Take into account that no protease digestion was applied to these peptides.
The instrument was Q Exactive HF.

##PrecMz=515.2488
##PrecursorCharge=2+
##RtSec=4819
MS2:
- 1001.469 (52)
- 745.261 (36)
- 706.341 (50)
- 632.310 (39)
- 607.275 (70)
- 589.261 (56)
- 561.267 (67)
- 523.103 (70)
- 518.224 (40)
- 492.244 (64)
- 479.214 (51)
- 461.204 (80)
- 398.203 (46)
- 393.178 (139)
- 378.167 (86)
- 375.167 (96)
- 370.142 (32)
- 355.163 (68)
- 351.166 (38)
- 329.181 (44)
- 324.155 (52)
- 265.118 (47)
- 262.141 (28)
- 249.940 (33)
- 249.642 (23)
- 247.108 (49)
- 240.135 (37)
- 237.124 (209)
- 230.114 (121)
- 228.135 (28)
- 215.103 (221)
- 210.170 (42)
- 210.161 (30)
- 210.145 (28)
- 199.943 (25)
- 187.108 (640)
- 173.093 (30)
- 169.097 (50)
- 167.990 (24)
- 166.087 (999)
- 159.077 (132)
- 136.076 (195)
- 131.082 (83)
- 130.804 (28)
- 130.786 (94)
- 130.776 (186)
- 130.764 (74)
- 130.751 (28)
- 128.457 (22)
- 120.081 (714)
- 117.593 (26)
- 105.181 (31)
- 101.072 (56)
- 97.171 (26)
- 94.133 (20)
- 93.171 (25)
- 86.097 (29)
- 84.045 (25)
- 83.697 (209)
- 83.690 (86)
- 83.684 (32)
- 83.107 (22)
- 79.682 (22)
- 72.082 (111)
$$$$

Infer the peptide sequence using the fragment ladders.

From precursor m/z 515.2488 and charge 2+, the neutral mass comes to 1028.483 Da.

y series, read from the C-terminus, starting from water plus a proton (19.018):
y1 166.087: +147.069 = F
y2 237.124: +71.037 = A
y3 324.155: +87.031 = S
From the final y ion to the full peptide (MH+): 705.34 = an unassigned stretch

With a proton (1.007) as the starting point, the b ladder from the N-terminus reads:
b2 215.103: +214.096 = a mass that would fit D + V
b3 378.167: +163.064 = Y
b4 479.214: +101.047 = T
b5 607.275: +128.061 = Q
b6 706.341: +99.066 = V
From the end of the b ladder to the whole peptide (MH+, less water): 305.14 = an unassigned stretch

These steps get as far as [gap 214.096]YTQVSAF, leaving the gaps open.

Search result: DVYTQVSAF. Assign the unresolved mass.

DV accounts for the 214.096 gap (calc. 214.095).
Whole peptide: calculated 1028.481 Da, measured 1028.483.

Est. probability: 0.99
Interpreted peaks: 166.087 (y1+) | 237.124 (y2+) | 324.155 (y3+) | 215.103 (b2+) | 378.167 (b3+) | 479.214 (b4+) | 607.275 (b5+) | 706.341 (b6+) | 461.204 (b4-H2O+) | 589.261 (b5-H2O+) | 187.108 (a2+) | 131.082 (int(SA-CO)) | 159.077 (int(SA)) | 228.135 (int(QV)) | 230.114 (int(TQ)) | 247.108 (int(YT-H2O)) | 265.118 (int(YT)) | 329.181 (int(TQV)) | 375.167 (int(YTQ-H2O)) | 393.178 (int(YTQ)) | 492.244 (int(VYTQ)) | 72.082 (imm(V)) | 84.045 (imm(Q-NH3)) | 101.072 (imm(Q)) | 120.081 (imm(F)) | 136.076 (imm(Y))